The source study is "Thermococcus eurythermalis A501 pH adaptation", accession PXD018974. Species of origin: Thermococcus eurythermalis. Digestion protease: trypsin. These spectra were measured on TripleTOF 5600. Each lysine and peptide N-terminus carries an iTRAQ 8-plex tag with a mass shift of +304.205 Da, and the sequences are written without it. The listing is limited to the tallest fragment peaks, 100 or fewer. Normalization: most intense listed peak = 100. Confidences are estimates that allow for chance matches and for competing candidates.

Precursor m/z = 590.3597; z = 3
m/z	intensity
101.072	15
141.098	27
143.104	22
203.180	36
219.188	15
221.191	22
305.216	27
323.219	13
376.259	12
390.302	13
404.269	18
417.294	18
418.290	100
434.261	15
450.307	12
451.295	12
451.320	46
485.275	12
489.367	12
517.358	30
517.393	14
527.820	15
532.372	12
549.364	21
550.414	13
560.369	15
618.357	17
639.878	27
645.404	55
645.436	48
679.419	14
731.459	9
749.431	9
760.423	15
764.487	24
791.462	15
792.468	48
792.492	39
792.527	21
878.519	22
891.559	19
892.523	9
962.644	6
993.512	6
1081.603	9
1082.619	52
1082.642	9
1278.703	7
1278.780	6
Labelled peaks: 451.32 y1 +K; 679.42 y3 +EV; 878.52 y5 +AQ; 418.29 b1 +L; 517.36 b2 +V; 645.44 b3 +Q; 792.49 b4 +F; 891.56 b5 +V; 532.37 y2-H2O; 618.36 y8-NH3++; 390.30 a1; 489.37 a2; 764.49 a4; 101.07 imm. Q; 305.22 cleaved tag
Peptide: LVQFVAQEVK
Chance of being right: 99%
Not ruled out: none
PTMs: only the fixed ones
Calculated monoisotopic mass: 1768.0708 Da
Precursor error: -7.7 ppm
Explained intensity: 42%
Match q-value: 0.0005
Protein match: Archaeal Lon protease (TEU_09685, A0A097QVS6)
Species: Thermococcus eurythermalis
Neutral mass: 1768.057 Da
Order not shown by the fragments: A6-Q7, E8-V9